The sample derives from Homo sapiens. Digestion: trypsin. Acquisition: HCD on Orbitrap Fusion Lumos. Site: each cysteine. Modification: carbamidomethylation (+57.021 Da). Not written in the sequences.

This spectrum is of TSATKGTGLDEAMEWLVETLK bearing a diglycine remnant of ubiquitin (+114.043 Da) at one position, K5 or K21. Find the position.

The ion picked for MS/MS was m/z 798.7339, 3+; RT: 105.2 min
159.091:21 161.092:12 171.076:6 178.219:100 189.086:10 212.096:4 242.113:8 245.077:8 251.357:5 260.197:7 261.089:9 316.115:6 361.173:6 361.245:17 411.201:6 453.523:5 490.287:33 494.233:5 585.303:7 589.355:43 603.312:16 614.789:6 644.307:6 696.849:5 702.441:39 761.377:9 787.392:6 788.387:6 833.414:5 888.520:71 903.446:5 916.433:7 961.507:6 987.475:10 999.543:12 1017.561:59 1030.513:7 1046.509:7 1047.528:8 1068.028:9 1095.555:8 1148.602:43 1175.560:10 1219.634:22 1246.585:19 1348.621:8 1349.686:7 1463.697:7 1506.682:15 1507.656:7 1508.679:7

Fits K5, not K21: y5 at 589.355, y7 at 888.520 and y8 at 1017.561. Answer: K5 (TSATK(gg)GTGLDEAMEWLVETLK).

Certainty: near certain
Assignments:
| m/z | ion |
|---|---|
| 260.197 | y2 |
| 361.245 | y3 |
| 490.287 | y4 |
| 589.355 | y5 |
| 702.441 | y6 |
| 888.520 | y7 |
| 1017.561 | y8 |
| 1148.602 | y9 |
| 1219.634 | y10 |
| 1463.697 | y12 |
| 1068.028 | y18++ |
| 189.086 | b2 |
| 361.173 | b4 |
| 603.312 | b5 |
| 761.377 | b7 |
| 1046.509 | b10 |
| 1175.560 | b11 |
| 1246.585 | b12 |
| 1506.682 | b14 |
| 999.543 | y8-H2O |
| 171.076 | b2-H2O |
| 242.113 | b3-H2O |
| 585.303 | b5-H2O |
| 614.789 | b12-H2O++ |
| 161.092 | a2 |
| 245.077 | internal DE |
| 261.089 | internal ME |
| 316.115 | internal DEA |
| 159.091 | imm(W) |